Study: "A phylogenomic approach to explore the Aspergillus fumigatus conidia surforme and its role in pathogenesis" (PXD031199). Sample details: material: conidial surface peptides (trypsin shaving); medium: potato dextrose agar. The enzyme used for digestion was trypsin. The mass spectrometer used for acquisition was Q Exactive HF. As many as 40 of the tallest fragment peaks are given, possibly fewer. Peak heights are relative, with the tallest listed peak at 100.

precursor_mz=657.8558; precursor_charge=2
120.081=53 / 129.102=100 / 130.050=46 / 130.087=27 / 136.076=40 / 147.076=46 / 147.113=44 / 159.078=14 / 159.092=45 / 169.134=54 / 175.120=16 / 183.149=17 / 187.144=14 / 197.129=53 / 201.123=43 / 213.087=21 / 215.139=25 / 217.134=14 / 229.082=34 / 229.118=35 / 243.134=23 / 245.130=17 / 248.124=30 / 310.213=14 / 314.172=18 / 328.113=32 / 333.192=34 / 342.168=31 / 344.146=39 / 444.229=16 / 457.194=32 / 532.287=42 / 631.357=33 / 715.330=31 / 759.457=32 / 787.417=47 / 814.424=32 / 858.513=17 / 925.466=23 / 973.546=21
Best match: [Acetyl]-ADIDVKVAQWK
ID confidence: 99%
Other possibilities: n/a
Chemical formula: C60H95N15O18; Precursor error: -0.7 ppm; Cleavages seen: 8 of 10; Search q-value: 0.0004; Observed mass: 1313.697 Da
Ions assigned:
- y(1), 147.113
- y(2), 333.192
- y(4), 532.287
- y(5), 631.357
- y(6), 759.457
- y(7), 858.513
- y(8), 973.546
- b(2), 229.082
- b(3), 342.168
- b(4), 457.194
- y(1)-18, 129.102
- y(1)-17, 130.087
- y(3)-17, 444.229
- a(3), 314.172
- internal DID, 344.146
- imm(W), 159.092